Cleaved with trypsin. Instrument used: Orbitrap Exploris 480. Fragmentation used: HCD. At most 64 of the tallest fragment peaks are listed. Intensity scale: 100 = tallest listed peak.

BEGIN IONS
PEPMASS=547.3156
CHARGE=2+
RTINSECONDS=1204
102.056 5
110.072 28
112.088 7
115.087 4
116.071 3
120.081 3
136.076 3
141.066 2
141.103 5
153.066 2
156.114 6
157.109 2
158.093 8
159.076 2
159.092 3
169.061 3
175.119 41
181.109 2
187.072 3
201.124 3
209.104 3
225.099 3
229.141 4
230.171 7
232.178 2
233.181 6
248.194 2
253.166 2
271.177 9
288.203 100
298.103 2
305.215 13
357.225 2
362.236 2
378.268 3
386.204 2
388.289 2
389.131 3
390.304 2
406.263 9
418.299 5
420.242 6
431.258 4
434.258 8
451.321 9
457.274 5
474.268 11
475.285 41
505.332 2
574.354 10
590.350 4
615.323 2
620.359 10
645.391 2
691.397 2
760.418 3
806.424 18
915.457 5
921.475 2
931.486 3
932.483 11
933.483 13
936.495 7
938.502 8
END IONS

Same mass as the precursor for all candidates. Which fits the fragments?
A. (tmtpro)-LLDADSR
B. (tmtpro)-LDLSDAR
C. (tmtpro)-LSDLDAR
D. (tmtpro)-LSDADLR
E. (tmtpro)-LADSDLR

D = (tmtpro)-LSDADLR. Ion matches (b and y): 2 for A, 2 for B, 5 for C, 8 for D and 5 for E.

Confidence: 95%
Fragment matches: 112.088 (imm. R-NH3), 157.109 (y1-H2O), 158.093 (y1-NH3), 159.076 (internal DA-CO), 175.119 (y1), 187.072 (internal DA), 271.177 (y2-NH3), 288.203 (y2), 305.215 (tag ion), 386.204 (y3-NH3), 389.131 (internal SDAD), 390.304 (a1), 418.299 (b1), 474.268 (y4), 505.332 (b2), 620.359 (b3), 691.397 (b4), 806.424 (b5)